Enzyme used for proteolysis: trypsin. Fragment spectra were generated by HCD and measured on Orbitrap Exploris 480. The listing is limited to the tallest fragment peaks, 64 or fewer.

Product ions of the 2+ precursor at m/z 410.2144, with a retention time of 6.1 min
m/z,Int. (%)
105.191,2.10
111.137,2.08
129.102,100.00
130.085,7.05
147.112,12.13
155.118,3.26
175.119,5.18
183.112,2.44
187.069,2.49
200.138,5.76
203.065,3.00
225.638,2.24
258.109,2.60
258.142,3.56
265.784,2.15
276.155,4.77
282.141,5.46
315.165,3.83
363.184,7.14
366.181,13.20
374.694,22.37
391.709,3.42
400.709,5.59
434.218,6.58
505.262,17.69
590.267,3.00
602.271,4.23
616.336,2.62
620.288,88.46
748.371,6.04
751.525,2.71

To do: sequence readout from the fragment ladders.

A neutral mass of 818.414 Da follows from the precursor at m/z 410.2144 with charge 2+.

y ladder as read from the C-terminus, with water plus a proton (19.018) as the base:
y1 147.112: +128.094 = K
y2 276.155: +129.043 = E
y3 363.184: +87.029 = S
y4 434.218: +71.034 = A
y5 505.262: +71.044 = A
y6 620.288: +115.026 = D
y7 748.371: +128.083 = K
From the last y ion to the whole peptide (MH+): 71.05 = A

Reading the b ions from the N-terminus, with a proton (1.007) as the start:
b2 200.138: +199.131 = a mass that would fit A + K
b3 315.165: +115.027 = D

AKDAASEK matches; calculated mass 818.413 Da.

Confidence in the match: 0.99
Annotated peaks: y(1)+ 147.112; y(2)+ 276.155; y(3)+ 363.184; y(4)+ 434.218; y(5)+ 505.262; y(6)+ 620.288; y(7)+ 748.371; y(7)++ 374.694; b(2)+ 200.138; b(3)+ 315.165; y(1)-H2O+ 129.102; y(1)-NH3+ 130.085; y(2)-H2O+ 258.142; y(6)-H2O+ 602.271; y(7)-NH3++ 366.181; b(2)-NH3+ 183.112; DA internal 187.069; DAA internal 258.109